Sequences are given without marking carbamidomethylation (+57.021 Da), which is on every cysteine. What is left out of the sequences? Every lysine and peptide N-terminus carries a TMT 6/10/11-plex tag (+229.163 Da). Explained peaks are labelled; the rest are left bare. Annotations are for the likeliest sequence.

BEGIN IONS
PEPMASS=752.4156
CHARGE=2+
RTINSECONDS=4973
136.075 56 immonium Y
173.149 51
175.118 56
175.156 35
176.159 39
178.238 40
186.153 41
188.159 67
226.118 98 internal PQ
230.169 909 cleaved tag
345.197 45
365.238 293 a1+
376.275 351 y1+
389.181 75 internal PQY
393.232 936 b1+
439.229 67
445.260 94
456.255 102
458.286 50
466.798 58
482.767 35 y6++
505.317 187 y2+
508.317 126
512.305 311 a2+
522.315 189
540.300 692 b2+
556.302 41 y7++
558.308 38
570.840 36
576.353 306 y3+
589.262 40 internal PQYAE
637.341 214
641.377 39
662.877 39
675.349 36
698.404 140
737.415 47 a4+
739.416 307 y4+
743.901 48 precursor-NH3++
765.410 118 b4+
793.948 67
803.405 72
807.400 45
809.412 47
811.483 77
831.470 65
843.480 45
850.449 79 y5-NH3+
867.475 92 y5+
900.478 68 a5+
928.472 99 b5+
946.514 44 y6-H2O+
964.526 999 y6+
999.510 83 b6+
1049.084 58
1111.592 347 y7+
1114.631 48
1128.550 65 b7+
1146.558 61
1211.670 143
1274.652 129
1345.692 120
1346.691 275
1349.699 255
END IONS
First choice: YFPQYAEK
Match confidence: very strong, 99%
Chemical formula: C67[13C]8H108N12[15N]2O18
Matched intensity: 68%
Bond coverage: 7 of 7
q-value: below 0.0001
From protein: Omega-amidase NIT2 (NIT2, A0ABI7X7W6)
Protein's organism: Felis catus
Precursor neutral mass: 1502.817 Da
Order not fixed by the main ion series: none

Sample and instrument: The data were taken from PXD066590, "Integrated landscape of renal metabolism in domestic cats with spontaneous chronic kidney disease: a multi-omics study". The analysed material came from Felis catus. Sample conditions: material: kidney cortex. The sample was digested using trypsin. The experiment used Orbitrap Fusion Lumos as its mass spectrometer.